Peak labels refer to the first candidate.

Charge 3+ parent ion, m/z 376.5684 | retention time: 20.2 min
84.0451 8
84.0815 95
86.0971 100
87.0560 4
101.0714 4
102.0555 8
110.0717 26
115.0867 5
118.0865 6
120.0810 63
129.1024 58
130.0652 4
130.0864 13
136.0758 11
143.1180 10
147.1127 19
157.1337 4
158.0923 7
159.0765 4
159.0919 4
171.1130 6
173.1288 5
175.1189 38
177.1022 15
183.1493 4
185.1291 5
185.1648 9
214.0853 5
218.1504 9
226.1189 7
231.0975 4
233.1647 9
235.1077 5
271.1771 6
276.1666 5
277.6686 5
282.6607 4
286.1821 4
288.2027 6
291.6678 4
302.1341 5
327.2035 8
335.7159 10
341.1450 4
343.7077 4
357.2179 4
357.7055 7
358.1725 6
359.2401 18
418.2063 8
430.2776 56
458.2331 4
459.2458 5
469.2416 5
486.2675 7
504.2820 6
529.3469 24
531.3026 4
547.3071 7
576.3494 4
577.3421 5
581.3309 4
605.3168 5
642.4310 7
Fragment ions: 84.0815: immonium K-NH3, 86.0971: immonium L/I, 87.0560: immonium N, 158.0923: y_1-NH3, 175.1189: y_1, 226.1189: b_2-NH3, 271.1771: y_2-NH3, 288.2027: y_2, 291.6678: b_5-NH3^2, 341.1450: b_3-NH3, 358.1725: b_3, 359.2401: y_3, 430.2776: y_4, 469.2416: b_4-NH3, 486.2675: b_4, 529.3469: y_5, 642.4310: y_6
Proposed sequence: KNDKLVAALR
How sure: confident
Chemical formula: C49H90N16O14
Theoretical neutral mass: 1126.6822 Da
Error: +1.0 ppm
Matched intensity: 48%
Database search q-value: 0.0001
From protein: Oxidase, FAD binding (MXAN_1676, Q1DBP5)
Residues: 117-126
Precursor neutral mass: 1126.683 Da
Residues the ladder does not order: K1-D3

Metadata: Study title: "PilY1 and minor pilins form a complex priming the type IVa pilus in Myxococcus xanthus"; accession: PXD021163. The origin of the sample is Myxococcus xanthus DK 1622. Protease: trypsin. Source instrument: Q Exactive.